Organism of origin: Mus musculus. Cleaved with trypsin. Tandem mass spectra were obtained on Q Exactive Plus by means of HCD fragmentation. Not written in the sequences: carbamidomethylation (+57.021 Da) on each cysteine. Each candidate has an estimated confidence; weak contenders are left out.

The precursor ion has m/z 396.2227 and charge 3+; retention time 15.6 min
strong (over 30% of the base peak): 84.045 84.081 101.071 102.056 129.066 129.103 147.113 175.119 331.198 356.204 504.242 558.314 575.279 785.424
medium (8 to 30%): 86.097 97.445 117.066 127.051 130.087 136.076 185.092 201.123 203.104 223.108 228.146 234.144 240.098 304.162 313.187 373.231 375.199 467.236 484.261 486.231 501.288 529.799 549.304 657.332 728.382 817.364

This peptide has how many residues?
A total of 12 residues.

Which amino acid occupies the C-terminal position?
Lysine, K.

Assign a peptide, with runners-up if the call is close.
AGSRPSTAKPSK
ID confidence: confident

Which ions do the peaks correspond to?
y1 +K = 147.113, y2 +S = 234.144, y3 +P = 331.198, y10++ = 529.799, y11++ +G = 558.314, b2 +AG = 129.066, b7 = 657.332, y1-H2O = 129.103, y1-NH3 = 130.087, y3-H2O = 313.187, y11-H2O++ = 549.304, a2 = 101.071, imm(K-NH3) = 84.081

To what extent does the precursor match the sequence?
The calculated m/z equals 396.2228; accordingly, the error equals -0.3 ppm.

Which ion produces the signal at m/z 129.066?
Assignment for m/z 129.066: b2, i.e. the first 2 residues (AG), charge 1+.